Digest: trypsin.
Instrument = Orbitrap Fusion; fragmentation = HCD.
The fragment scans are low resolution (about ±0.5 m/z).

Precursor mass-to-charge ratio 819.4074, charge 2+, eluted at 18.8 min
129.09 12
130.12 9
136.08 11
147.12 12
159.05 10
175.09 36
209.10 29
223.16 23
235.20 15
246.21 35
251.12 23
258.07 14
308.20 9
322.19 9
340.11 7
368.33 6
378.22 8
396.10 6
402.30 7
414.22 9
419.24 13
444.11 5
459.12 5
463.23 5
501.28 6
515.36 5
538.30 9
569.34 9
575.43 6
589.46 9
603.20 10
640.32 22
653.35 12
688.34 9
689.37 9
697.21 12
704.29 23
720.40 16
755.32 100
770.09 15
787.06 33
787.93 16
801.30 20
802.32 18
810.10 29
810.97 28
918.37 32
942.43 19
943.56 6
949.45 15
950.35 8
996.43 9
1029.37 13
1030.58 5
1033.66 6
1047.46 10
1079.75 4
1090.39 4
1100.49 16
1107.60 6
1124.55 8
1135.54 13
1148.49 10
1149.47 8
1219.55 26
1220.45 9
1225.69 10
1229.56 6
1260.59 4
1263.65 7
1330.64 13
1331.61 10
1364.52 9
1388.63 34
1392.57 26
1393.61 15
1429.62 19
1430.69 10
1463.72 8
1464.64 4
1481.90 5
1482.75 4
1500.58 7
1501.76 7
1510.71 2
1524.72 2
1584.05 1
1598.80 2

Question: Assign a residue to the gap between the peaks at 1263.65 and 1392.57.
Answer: The two peaks differ by 128.92; this matches glutamate (E), residue mass 129.04.

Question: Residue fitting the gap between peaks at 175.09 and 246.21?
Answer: The peaks are 71.12 apart, matching alanine (A) with residue mass 71.04.

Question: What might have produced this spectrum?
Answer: VYRATESAAWQEAR, firm, 99%

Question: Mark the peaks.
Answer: [(136.08, "immonium Y"), (159.05, "immonium W"), (175.09, "y1"), (235.20, "a2"), (246.21, "y2"), (402.30, "b3-NH3"), (419.24, "b3"), (515.36, "y9-H2O 2+"), (689.37, "y5"), (720.40, "b6"), (770.09, "y13 2+"), (918.37, "y8"), (949.45, "b9"), (950.35, "b9 M+1"), (1029.37, "y9-H2O"), (1047.46, "y9"), (1107.60, "a10"), (1135.54, "b10"), (1148.49, "y10"), (1149.47, "y10 M+1"), (1219.55, "y11"), (1220.45, "y11 M+1"), (1263.65, "b11"), (1392.57, "b12"), (1393.61, "b12 M+1"), (1463.72, "b13"), (1464.64, "b13 M+1")]

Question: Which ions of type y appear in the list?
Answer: y1, y2, y5, y8, y9, y10, y11 and y13.

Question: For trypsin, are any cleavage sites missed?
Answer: 1: after R3.

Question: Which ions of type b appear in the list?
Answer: b3, b6, b9, b10, b11, b12 and b13.